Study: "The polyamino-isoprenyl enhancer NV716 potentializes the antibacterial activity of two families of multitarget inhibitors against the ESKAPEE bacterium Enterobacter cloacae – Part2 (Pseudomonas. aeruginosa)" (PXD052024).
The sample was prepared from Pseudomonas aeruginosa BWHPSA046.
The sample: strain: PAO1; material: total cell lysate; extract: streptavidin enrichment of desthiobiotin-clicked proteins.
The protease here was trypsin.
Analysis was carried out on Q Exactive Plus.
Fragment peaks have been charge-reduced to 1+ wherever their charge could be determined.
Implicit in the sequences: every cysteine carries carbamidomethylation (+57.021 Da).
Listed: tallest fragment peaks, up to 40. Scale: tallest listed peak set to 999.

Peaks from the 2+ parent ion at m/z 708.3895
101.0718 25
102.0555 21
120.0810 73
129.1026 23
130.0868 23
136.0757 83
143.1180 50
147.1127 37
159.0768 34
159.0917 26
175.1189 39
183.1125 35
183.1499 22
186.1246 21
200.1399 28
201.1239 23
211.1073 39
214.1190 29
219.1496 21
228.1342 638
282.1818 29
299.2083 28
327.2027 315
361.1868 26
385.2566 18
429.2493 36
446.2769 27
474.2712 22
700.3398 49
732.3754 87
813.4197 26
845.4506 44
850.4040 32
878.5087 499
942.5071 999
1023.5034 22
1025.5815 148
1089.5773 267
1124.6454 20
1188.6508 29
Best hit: LNVFPIEM(ox)APLR - confident
Mods: oxidation on M8 | Elemental formula: C65H106N16O17S | Monoisotopic mass: 1414.7643 Da | Precursor error: +0.1 ppm | Cleavages seen: 7 of 11 | Residues whose order the peaks leave open: L1-N2, E7-A9, P10-L11
What each peak is: 942.5071 -> y_8; 228.1342 -> b_2; 878.5087 -> y_8-CH4SO; 327.2027 -> b_3; 1089.5773 -> y_9; 1025.5815 -> y_9-CH4SO; 732.3754 -> y_6; 120.0810 -> Imm-F; 845.4506 -> y_7; 175.1189 -> y_1; 211.1073 -> b_2-NH3; 282.1818 -> int APL; 1188.6508 -> y_10; 214.1190 -> int NV; 200.1399 -> a_2; 299.2083 -> a_3; 446.2769 -> a_4; 361.1868 -> int NVF; 474.2712 -> b_4; 186.1246 -> int NV-CO; 102.0555 -> Imm-E; 1124.6454 -> y_10-CH4SO; 385.2566 -> y_3